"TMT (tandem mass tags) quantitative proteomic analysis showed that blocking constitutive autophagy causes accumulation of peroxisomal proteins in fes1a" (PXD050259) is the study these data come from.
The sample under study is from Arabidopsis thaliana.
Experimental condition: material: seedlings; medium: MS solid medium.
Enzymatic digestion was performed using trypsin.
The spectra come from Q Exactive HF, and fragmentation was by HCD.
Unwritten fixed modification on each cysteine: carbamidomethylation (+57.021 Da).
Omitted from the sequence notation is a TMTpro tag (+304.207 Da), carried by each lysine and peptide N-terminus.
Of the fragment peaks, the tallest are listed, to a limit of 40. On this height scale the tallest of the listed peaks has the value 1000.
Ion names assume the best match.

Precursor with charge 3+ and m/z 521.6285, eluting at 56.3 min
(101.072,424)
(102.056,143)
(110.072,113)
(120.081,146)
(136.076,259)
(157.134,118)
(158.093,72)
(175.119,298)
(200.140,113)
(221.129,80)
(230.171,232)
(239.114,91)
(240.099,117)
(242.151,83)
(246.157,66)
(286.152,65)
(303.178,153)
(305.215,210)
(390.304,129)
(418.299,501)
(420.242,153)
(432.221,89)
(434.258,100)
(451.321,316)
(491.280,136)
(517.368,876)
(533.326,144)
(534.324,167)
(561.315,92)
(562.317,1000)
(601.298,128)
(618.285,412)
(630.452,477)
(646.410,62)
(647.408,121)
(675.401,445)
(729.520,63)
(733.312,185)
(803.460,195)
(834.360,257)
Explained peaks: y1 at 175.119; y2 at 303.178; y3 at 432.221; y5 at 618.285; y6 at 733.312; y7 at 834.360; b1 at 418.299; b2 at 517.368; b3 at 630.452; b4 at 729.520; y1-NH3 at 158.093; y2-NH3 at 286.152; a1 at 390.304; imm Q at 101.072; imm E at 102.056; whole tag at 305.215
Best candidate: IVIVTDGEEQR
Match confidence: very high, 99%
Modifications: only the fixed ones | Mass error: +0.0 ppm | Matched intensity: 49% | Neutral mass: 1561.864 Da